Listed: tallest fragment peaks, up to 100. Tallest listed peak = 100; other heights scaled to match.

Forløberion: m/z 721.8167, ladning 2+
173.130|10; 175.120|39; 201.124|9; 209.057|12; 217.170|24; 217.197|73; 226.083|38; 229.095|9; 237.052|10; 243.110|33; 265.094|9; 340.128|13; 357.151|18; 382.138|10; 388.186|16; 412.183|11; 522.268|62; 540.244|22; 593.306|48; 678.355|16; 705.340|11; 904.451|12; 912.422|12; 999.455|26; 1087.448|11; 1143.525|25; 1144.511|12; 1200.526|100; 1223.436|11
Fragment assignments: 1200.526 y11, 522.268 y4, 593.306 y5, 175.120 y1, 226.083 b2-17, 243.110 b2, 999.455 y8, 357.151 b4, 340.128 b4-17, 912.422 y7
Peptide call: NQGGSSW(kyn)EAPYSR
Confidence in the match: 0.90
Also possible: none close
PTMs: oxidation to kynurenine on W7 | Molecular formula: C60H87N19O23 | Monoisotopic mass: 1441.6222 Da | Explained intensity: 55% | Bonds covered: 7 of 12 | From protein: DBIRD complex subunit ZNF326 (ZNF326, Q5BKZ1) | Organism: Homo sapiens | Precursor neutral mass: 1441.619 Da

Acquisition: Sample source (organism): Homo sapiens. Experimental condition: material: cells; extract: streptavidin pull-down of biotinylated proteins. The digesting enzyme was trypsin. Spectra were acquired on Q Exactive HF. Charge deconvolution was applied to those fragments whose charge was readable.